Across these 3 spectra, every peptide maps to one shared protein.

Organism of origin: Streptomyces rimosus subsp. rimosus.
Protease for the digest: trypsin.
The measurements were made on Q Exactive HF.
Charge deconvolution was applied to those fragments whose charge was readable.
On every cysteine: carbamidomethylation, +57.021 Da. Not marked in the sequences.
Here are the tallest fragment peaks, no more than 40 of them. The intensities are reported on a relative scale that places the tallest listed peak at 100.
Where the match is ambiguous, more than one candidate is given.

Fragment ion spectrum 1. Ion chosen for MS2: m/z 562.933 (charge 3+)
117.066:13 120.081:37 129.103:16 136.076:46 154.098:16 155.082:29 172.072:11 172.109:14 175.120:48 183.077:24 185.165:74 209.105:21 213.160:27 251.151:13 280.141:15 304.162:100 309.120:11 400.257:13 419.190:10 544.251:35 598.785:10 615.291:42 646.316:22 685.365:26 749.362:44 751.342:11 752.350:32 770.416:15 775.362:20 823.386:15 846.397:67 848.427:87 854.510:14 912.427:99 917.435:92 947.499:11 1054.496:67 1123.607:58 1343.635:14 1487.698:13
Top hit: QAGSFAAHAAENLDER
Estimated confidence: 0.99
Peaks accounted for: 120.081: immonium F | 172.109: a2 | 175.120: y1 | 183.077: b2-17 | 209.105: internal-AH | 280.141: internal-AAH | 304.162: y2 | 419.190: y3 | 544.251: b6-18 | 598.785: y11^2 | 615.291: b7-18 | 646.316: y5 | 752.350: b8-18 | 775.362: y6 | 823.386: b9-18 | 846.397: y7 | 912.427: b10 | 917.435: y8 | 1054.496: y9 | 1343.635: y12 | 1487.698: y14

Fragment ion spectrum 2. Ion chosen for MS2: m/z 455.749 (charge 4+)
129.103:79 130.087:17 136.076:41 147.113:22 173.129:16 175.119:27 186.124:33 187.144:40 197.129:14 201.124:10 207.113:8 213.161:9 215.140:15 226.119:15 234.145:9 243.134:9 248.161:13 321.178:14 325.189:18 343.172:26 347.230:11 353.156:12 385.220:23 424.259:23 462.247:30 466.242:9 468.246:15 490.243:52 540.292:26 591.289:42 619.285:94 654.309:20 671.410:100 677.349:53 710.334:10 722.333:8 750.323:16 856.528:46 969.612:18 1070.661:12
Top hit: REGFEMTIGKPQVVTK
Estimated confidence: 0.99
Peaks accounted for: 129.103: y1-18 | 130.087: y1-17 | 147.113: y1 | 173.129: internal-VT-28 | 186.124: internal-GK | 201.124: internal-VT | 215.140: y4-17^2 | 226.119: internal-PQ | 248.161: y2 | 325.189: internal-PQV | 343.172: b3 | 347.230: y3 | 424.259: internal-PQVV | 462.247: a4 | 490.243: b4 | 591.289: a5 | 619.285: b5 | 671.410: y6 | 722.333: a6 | 750.323: b6 | 856.528: y8 | 969.612: y9 | 1070.661: y10

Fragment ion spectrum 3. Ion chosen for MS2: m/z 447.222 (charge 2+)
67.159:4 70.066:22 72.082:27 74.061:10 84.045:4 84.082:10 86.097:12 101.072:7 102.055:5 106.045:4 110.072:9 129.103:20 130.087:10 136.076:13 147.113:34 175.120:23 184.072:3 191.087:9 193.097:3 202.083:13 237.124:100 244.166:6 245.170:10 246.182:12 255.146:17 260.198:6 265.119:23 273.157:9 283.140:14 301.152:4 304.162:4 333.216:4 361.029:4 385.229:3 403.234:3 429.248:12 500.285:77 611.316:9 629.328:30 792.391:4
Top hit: TYEPVER
Estimated confidence: 0.99
Peaks accounted for: 70.066: immonium P | 72.082: immonium V | 74.061: a1 | 84.045: immonium E-18 | 102.055: immonium E | 136.076: immonium Y | 175.120: y1 | 237.124: a2 | 265.119: b2 | 304.162: y2 | 403.234: y3 | 500.285: y4 | 611.316: y5-18 | 629.328: y5 | 792.391: y6

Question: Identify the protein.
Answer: Large ribosomal subunit assembly factor BipA (typA, A0ABY3Z130).

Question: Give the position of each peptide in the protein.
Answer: QAGSFAAHAAENLDER (30-45), REGFEMTIGKPQVVTK (404-419), TYEPVER (425-431).

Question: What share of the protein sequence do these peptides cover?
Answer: Covered residues: 39/634 (6%).